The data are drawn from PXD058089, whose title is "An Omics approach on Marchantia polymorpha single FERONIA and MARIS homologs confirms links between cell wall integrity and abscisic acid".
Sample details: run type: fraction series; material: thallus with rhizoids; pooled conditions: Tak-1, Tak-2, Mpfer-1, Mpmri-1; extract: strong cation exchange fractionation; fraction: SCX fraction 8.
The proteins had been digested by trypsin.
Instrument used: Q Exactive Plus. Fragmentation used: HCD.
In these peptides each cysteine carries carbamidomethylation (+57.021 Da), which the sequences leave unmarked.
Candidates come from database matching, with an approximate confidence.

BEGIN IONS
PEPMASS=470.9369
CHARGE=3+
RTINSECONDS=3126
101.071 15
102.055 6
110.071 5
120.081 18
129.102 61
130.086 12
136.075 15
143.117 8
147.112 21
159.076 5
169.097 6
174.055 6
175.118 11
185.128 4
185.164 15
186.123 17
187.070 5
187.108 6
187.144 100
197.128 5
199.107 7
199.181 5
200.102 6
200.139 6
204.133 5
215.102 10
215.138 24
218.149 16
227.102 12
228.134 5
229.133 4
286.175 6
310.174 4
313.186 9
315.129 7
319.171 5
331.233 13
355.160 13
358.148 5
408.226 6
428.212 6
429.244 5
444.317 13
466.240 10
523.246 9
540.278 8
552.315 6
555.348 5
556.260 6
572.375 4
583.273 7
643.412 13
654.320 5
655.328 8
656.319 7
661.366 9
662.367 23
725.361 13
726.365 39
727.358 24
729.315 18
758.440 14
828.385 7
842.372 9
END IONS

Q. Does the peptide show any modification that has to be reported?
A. Modifications to report: none.

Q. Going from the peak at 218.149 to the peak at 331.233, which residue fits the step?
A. For a gap of 113.084, the match is leucine or isoleucine (L/I), with residue mass 113.084.

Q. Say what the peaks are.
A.
- y1, 147.112
- y2, 218.149
- y3, 331.233
- y4, 444.317
- y5, 572.375
- y6, 643.412
- y7, 758.440
- b2, 186.123
- b5, 540.278
- y1-H2O, 129.102
- y1-NH3, 130.086
- y2-H2O, 200.139
- y5-NH3, 555.348
- b2-NH3, 169.097
- b5-NH3, 523.246
- Imm-Q, 101.071
- Imm-E, 102.055

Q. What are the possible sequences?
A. GKPEQLDAQILAK
Assignment confidence: 99%

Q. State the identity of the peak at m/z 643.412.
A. The peak at m/z 643.412 comes from y6, that is, the last 6 residues (AQILAK), charge 1+.

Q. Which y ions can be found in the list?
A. y1, y2, y3, y4, y5, y6 and y7.

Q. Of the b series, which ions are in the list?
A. b2 and b5.